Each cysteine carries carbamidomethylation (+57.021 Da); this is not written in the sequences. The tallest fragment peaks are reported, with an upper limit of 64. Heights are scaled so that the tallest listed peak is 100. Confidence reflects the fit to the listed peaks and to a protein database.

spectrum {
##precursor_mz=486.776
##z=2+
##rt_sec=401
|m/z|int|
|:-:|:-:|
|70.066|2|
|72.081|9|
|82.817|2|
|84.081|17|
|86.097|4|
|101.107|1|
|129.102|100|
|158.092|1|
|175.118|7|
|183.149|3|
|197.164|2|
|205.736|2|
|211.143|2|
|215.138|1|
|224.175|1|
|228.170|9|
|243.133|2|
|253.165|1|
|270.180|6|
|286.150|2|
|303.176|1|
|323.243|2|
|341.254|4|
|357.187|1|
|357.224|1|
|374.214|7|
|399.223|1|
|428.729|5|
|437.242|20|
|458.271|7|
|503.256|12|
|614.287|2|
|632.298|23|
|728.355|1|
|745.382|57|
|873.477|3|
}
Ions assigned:
* 745.38 = y6
* 632.30 = y5
* 437.24 = y7^2+
* 84.08 = imm. K-NH3
* 503.26 = y4
* 228.17 = b2
* 72.08 = imm. V
* 175.12 = y1
* 374.21 = y3
* 428.73 = y7-NH3^2+
* 341.25 = b3
* 86.10 = imm. L/I
* 873.48 = y7
* 286.15 = y2-NH3
* 323.24 = b3-H2O
* 211.14 = b2-NH3
* 614.29 = y5-H2O
* 243.13 = int LE
* 728.36 = y6-NH3
* 101.11 = imm. K
* 158.09 = y1-NH3
* 357.19 = y3-NH3
* 215.14 = int LE-CO
* 303.18 = y2
Proposed sequence: VKLEEAQR (99%)
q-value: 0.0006
Protein match: Myosin-6 (Myh6, Q02566)
Taxon: Mus musculus

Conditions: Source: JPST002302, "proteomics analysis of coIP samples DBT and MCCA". Species: Mus musculus. Recorded for this sample: genotype: wild type; treatment: IgG control pull-down. Peptides were produced with trypsin as the protease. Note that the data were acquired on Q Exactive with HCD fragmentation.